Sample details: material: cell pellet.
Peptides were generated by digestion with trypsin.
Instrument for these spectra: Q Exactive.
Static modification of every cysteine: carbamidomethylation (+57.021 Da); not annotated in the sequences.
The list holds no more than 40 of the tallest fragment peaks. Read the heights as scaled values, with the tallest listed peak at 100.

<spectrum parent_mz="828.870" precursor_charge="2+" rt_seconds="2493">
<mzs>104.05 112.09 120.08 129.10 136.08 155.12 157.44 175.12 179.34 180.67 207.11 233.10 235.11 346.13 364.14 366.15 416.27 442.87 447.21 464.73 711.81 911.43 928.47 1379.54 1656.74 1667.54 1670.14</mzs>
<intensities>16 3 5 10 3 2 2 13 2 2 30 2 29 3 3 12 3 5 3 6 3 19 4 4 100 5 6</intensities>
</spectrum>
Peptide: SFMMTMPEEQNRR
P(correct): 0.90
Mods: none | Chemical formula: C67H109N21O22S3 | Calculated mass: 1655.7218 Da | Explained intensity: 83% | Backbone bonds with an ion: 4 of 12 | Precursor neutral mass: 1655.725 Da | Order not fixed by the main ion series: S1-F2, M4-M6, P7-R12
Matched peaks:
imm(M) 104.05
imm(R-NH3) 112.09
imm(F) 120.08
y1 175.12
a2 207.11
int(MT) 233.10
b2 235.11
int(MMT-H2O) 346.13
int(MMT) 364.14
b3 366.15
y7^2 464.73
y11^2 711.81
y7-NH3 911.43
prec 1656.74